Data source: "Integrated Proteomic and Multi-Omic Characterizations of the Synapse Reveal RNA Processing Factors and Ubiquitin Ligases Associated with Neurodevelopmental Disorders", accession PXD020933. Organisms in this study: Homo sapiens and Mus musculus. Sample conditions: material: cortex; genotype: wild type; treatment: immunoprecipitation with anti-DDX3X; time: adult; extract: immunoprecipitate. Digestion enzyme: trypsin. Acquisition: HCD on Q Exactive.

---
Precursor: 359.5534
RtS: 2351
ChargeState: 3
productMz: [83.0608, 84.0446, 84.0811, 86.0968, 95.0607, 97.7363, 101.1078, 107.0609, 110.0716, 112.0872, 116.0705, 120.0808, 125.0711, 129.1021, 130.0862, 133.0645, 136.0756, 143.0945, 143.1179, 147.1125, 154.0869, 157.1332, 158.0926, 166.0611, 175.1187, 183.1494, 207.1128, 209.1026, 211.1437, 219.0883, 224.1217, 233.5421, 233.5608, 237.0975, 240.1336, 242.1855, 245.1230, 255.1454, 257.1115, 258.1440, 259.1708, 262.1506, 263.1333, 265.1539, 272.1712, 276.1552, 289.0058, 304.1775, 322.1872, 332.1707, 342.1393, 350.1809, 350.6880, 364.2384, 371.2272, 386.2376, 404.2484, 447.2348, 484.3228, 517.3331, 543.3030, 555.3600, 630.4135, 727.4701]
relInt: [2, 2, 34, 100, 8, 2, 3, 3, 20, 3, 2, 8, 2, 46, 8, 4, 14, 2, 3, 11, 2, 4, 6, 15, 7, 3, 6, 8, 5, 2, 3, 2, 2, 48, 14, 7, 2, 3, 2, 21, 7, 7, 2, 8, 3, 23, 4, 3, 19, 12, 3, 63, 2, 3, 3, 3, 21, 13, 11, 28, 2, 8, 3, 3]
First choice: (+27.99)-HAIPIIKEK
Probability: 0.80
Measured neutral mass: 1075.638 Da
Fragment annotation: 84.0446 = immonium E-H2O, 84.0811 = immonium K-NH3, 86.0968 = immonium L/I, 101.1078 = immonium K, 110.0716 = immonium H, 129.1021 = y1-H2O, 130.0862 = y1-NH3, 147.1125 = y1, 166.0611 = b1, 183.1494 = int. IP-CO, 209.1026 = a2, 211.1437 = int. IP, 219.0883 = b2-H2O, 224.1217 = b4 2+, 237.0975 = b2, 242.1855 = int. IK, 258.1440 = y2-H2O, 259.1708 = y4 2+, 276.1552 = y2, 322.1872 = a3, 332.1707 = b3-H2O, 350.1809 = b3, 364.2384 = y6 2+, 371.2272 = int. IKE, 386.2376 = y3-H2O, 404.2484 = y3, 447.2348 = b4, 517.3331 = y4, 630.4135 = y5, 727.4701 = y6